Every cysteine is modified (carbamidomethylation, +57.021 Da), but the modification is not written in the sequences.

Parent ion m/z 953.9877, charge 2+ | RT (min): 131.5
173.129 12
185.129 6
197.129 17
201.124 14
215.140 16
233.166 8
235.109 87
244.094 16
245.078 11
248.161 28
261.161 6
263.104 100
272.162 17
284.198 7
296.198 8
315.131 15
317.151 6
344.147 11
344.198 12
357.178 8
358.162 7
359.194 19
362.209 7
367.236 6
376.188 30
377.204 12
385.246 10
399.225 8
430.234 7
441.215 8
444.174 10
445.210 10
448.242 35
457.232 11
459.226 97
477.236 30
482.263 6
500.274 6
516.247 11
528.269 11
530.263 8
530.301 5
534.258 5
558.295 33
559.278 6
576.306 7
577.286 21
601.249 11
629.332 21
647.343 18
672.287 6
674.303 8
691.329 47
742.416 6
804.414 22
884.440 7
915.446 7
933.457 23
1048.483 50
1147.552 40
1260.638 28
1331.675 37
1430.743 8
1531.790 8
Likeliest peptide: DFITVALVDEINEAETK
Confidence: 0.99
Error: +1.9 ppm; Matched intensity: 90%; Cleavages seen: 14 of 16; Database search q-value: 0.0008; From protein: Sigma-54 interaction domain protein (atoC, D5RBS7); Location: 73-89; Observed mass: 1905.961 Da; Order not shown by the fragments: D1-F2, T16-K17
Interpreted peaks: 173.129 [TV-CO internal]; 185.129 [AL internal]; 197.129 [IT-H2O internal]; 201.124 [TV internal]; 215.140 [IT internal]; 233.166 [FI-CO internal]; 235.109 [a2+]; 244.094 [NE internal]; 245.078 [DE internal]; 248.161 [y2+]; 261.161 [FI internal]; 263.104 [b2+]; 272.162 [TVA internal]; 284.198 [VAL internal]; 315.131 [NEA internal]; 344.147 [VDE internal]; 344.198 [FIT-H2O internal]; 357.178 [EIN internal]; 358.162 [DEI internal]; 359.194 [y3-H2O+]; 362.209 [FIT internal]; 376.188 [b3+]; 377.204 [y3+]; 385.246 [ITVA internal]; 399.225 [ALVD internal]; 430.234 [y4-H2O+]; 444.174 [NEAE internal]; 448.242 [y4+]; 457.232 [LVDE internal]; 459.226 [b4-H2O+]; 477.236 [b4+]; 558.295 [b5-H2O+]; 559.278 [y5-H2O+]; 576.306 [b5+]; 577.286 [y5+]; 629.332 [b6-H2O+]; 647.343 [b6+]; 674.303 [y6-NH3+]; 691.329 [y6+]; 742.416 [b7-H2O+]; 804.414 [y7+]; 915.446 [y8-H2O+]; 933.457 [y8+]; 1048.483 [y9+]; 1147.552 [y10+]; 1260.638 [y11+]; 1331.675 [y12+]; 1430.743 [y13+]; 1531.790 [y14+]

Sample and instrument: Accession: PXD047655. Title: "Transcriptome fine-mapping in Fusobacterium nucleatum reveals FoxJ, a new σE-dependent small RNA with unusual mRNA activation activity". Sample organism: Fusobacterium nucleatum subsp. nucleatum ATCC 23726. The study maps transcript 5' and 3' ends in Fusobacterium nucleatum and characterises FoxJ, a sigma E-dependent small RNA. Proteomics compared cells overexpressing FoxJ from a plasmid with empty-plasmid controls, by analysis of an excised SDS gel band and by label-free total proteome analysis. Recorded for this sample: strain: ATCC 23726; material: cells; genome: NZ_CP028109.1. Protease for the digest: trypsin. Setup: Orbitrap Fusion, HCD.